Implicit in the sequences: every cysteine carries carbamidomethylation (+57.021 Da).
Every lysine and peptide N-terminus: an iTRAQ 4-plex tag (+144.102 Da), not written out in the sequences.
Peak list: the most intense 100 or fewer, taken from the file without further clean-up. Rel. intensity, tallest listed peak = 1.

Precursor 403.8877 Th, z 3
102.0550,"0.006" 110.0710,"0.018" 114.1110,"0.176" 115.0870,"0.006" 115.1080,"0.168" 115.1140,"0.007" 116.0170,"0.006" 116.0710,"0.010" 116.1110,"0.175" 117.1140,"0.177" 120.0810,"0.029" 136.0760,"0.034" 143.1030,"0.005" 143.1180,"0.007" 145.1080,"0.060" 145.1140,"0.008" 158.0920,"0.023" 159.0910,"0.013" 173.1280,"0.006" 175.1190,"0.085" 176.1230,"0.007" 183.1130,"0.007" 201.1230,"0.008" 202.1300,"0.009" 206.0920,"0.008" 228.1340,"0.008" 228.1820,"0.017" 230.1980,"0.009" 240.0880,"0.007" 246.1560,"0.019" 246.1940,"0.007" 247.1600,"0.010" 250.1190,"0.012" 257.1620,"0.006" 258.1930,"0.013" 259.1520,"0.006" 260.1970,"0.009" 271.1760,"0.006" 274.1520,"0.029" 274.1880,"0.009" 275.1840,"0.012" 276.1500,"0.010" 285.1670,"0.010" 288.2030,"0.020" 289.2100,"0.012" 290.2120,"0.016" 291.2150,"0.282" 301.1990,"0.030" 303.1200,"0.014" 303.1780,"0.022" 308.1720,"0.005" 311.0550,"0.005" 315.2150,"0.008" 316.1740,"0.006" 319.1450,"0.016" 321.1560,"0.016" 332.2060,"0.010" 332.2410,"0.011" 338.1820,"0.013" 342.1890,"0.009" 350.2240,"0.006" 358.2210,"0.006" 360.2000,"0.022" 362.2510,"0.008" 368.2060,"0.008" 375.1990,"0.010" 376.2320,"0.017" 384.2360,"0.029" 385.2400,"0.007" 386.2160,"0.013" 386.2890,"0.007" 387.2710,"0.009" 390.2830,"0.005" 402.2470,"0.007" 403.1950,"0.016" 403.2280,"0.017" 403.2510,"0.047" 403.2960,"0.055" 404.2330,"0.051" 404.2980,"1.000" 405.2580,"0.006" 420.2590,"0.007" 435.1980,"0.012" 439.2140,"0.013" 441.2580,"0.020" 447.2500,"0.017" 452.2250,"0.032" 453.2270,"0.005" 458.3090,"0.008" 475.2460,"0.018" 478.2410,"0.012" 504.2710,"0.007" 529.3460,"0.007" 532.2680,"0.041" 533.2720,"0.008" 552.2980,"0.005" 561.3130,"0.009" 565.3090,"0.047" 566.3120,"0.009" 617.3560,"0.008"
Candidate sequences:
#1 LGCGILNYR [99%]
Mods: only the fixed ones | Formula: C50[13C]3H88N15[15N]O14S | Monoisotopic mass: 1208.6458 Da | Mass error: -3.7 ppm | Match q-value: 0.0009 | Protein's organism: Mus musculus | Neutral mass: 1208.641 Da | Order not fixed by the main ion series: none
Fragment ions: 114.11 tag reporter, 115.11 tag reporter, 115.11 tag reporter, 116.11 tag reporter, 117.11 tag reporter, 136.08 imm. Y, 145.11 intact tag, 158.09 y1-NH3, 175.12 y1, 176.12 y1 isotope, 230.20 a1, 258.19 b1, 315.22 b2, 321.16 y2-NH3, 338.18 y2, 435.20 y3-NH3, 447.25 a3, 452.23 y3, 453.23 y3 isotope, 475.25 b3, 504.27 a4, 532.27 b4, 533.27 b4 isotope, 565.31 y4, 566.31 y4 isotope

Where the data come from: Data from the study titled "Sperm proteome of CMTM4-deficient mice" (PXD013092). The sample was obtained from Mus musculus. Recorded for this sample: material: sperm; itraq mix: Cmtm4 knockout and wild type. The proteins were cleaved with trypsin. Acquisition was done on Q Exactive.